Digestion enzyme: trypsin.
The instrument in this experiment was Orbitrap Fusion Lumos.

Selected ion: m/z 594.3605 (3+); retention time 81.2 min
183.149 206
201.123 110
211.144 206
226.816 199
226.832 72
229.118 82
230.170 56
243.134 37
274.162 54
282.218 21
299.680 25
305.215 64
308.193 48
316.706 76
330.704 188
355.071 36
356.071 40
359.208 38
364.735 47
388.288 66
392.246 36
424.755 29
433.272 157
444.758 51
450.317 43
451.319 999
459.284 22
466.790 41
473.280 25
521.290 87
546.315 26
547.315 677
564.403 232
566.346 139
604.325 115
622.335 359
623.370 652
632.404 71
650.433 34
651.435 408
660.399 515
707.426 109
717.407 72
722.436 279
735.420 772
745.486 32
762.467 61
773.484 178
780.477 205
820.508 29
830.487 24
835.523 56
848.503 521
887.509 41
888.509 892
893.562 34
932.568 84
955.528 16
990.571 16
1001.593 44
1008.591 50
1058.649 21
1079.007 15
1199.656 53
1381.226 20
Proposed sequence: [TMTpro]-QNLLDIESLK[TMTpro]
Confidence: 0.99
Other possibilities: -
Molecular formula: C67[13C]14H139N15[15N]4O24
Calculated mass: 1780.0591 Da
Precursor error: +0.3 ppm
Intensity explained: 49%
Bond coverage: 9 of 9
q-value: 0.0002
Observed mass: 1780.060 Da
Assignments:
451.319: y1
564.403: y2
651.435: y3
780.477: y4
893.562: y5
1008.591: y6
433.272: b1
547.315: b2
660.399: b3
773.484: b4
888.509: b5
1001.593: b6
762.467: y4-H2O
990.571: y6-H2O
1199.656: b8-H2O
632.404: a3
745.486: a4
201.123: internal SL
229.118: internal LD
243.134: internal IE
305.215: cleaved tag
Looks chimeric with: [TMTpro]-SETLLPLVGDK[TMTpro] (3+, m/z 594.03): b2 521.290, y2 566.346, b3 622.335, y3 623.370, y4 722.436, b4 735.420, y5 835.523, b5 848.503, y6 932.568